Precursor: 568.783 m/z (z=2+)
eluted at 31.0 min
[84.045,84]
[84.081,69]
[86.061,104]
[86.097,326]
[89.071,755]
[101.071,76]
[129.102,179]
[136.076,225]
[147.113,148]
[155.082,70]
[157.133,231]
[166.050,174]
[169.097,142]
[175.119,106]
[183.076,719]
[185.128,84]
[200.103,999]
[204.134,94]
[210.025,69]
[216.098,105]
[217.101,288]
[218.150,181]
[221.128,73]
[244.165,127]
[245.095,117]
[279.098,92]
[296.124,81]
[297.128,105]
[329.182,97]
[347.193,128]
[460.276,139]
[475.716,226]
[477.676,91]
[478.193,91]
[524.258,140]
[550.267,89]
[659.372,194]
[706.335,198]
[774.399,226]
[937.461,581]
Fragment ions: 147.113 y1 +K, 218.150 y2 +A, 347.193 y3 +E, 460.276 y4 +I, 659.372 y6 +AQ, 774.399 y7 +D, 937.461 y8 +Y, 200.103 b2 +AQ, 478.193 b4 +YD, 129.102 y1-H2O, 329.182 y3-H2O, 524.258 y9-H2O 2+, 183.076 b2-NH3, 279.098 int(YD), 84.045 imm(E-H2O), 84.081 imm(K-NH3), 86.097 imm(L/I), 101.071 imm(Q), 136.076 imm(Y)
Hits: {"AQYDAQIEAK": "99%"}
PTMs: none; Elemental formula: C49H77N13O18; Calculated monoisotopic mass: 1135.5510 Da; Matched intensity: 59%; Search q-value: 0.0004; Species: Porites lobata; Neutral mass: 1135.551 Da; Order not fixed by the main ion series: A1-Q2, A5-Q6

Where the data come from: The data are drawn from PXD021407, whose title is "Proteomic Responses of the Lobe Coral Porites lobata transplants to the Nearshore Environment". Organism of origin: Porites lobata. Coral host S9 fraction in 6 M urea, centrifuged to remove zooxanthellae; reduced, alkylated, trypsin-digested; nanoLC C18 (5-35% acetonitrile, 90 min) on Q Exactive, top-20 DDA, triplicate injections, QC every 5th injection. Sample details: material: coral fragment; extract: host S9 post-mitochondrial protein fraction, tryptic digest. The protein sample was treated with trypsin for digestion. MS2 spectra: HCD, acquired on Q Exactive.